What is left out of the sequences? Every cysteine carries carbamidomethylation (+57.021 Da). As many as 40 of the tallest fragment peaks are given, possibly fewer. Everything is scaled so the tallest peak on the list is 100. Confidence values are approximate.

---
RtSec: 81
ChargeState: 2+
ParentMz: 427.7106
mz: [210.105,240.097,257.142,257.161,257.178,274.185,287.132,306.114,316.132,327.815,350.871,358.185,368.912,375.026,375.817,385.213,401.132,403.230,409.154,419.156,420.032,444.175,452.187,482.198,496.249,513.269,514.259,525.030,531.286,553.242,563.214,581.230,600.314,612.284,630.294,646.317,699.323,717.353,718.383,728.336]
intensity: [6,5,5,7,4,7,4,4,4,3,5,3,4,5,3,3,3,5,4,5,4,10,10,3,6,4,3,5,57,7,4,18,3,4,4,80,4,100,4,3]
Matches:
- HADQQ[Deamidated]VR - 99%
Monoisotopic mass: 853.4042 Da | Cleavages seen: 5 of 6 | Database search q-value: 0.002 | Species: Caulobacter vibrioides | Order not fixed by the main ion series: V6-R7
Annotation: 274.185 y2+, 403.230 y3+, 531.286 y4+, 646.317 y5+, 717.353 y6+, 452.187 b4+, 581.230 b5+, 257.161 y2-NH3+, 514.259 y4-NH3+, 306.114 b3-H2O+, 563.214 b5-H2O+, 444.175 ADQQ[Deamidated] internal

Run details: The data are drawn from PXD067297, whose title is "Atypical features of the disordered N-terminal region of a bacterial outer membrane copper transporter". Sample origin: Caulobacter vibrioides NA1000. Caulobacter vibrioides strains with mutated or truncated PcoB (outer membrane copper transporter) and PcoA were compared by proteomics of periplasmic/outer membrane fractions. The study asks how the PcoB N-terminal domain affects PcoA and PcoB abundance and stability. Experimental condition: strain: NA1000; medium: PYE. Enzyme used for proteolysis: trypsin. Data acquired on timsTOF Pro.